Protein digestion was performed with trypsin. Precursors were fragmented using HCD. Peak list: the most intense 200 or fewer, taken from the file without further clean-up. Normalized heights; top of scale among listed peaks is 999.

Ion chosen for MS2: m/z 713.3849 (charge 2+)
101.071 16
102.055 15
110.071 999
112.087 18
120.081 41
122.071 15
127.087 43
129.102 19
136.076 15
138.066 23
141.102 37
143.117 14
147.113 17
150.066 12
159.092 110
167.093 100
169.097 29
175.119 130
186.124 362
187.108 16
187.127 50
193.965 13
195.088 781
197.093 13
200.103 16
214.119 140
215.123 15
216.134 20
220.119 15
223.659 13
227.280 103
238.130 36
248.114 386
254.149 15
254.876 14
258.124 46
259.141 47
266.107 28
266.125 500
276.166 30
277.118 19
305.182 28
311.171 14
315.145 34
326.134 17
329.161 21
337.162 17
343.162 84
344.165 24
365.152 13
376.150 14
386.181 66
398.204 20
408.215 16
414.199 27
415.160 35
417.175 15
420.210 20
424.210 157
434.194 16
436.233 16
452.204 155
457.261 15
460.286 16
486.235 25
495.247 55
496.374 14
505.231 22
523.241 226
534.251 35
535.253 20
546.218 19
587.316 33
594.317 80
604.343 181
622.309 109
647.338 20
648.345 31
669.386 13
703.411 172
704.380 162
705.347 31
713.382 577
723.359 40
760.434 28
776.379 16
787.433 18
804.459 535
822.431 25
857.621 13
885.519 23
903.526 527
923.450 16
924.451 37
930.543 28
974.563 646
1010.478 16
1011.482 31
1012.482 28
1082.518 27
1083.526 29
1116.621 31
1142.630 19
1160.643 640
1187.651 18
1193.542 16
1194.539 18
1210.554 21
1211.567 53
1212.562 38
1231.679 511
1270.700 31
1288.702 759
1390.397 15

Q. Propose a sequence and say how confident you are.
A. {"HGAWAVTVGSAITR": "99%"}

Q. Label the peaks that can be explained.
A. 175.119 y1, 276.166 y2, 460.286 y4, 604.343 y6, 703.411 y7, 804.459 y8, 903.526 y9, 974.563 y10, 1160.643 y11, 1231.679 y12, 1288.702 y13, 195.088 b2, 266.125 b3, 452.204 b4, 523.241 b5, 622.309 b6, 723.359 b7, 822.431 b8, 259.141 y2-NH3, 587.316 y6-NH3, 787.433 y8-NH3, 885.519 y9-H2O, 1142.630 y11-H2O, 1270.700 y13-H2O, 248.114 b3-H2O, 434.194 b4-H2O, 505.231 b5-H2O, 705.347 b7-H2O, 167.093 a2, 238.130 a3, 424.210 a4, 495.247 a5, 594.317 a6, 704.380 precursor-H2O^2+, 713.382 precursor^2+, 258.124 internal AW, 315.145 internal GAW, 329.161 internal AWA, 386.181 internal GAWA, 110.071 imm H, 112.087 imm R-NH3, 159.092 imm W
Looks chimeric with: NVEASFELNDASK [z=2] - 147.113 y1, 214.119 b2, 305.182 y3, 343.162 b3, 414.199 b4, 420.210 y4, 534.251 y5, 647.338 y6, 776.379 y7, 923.450 y8, 1010.478 y9, 1210.554 y11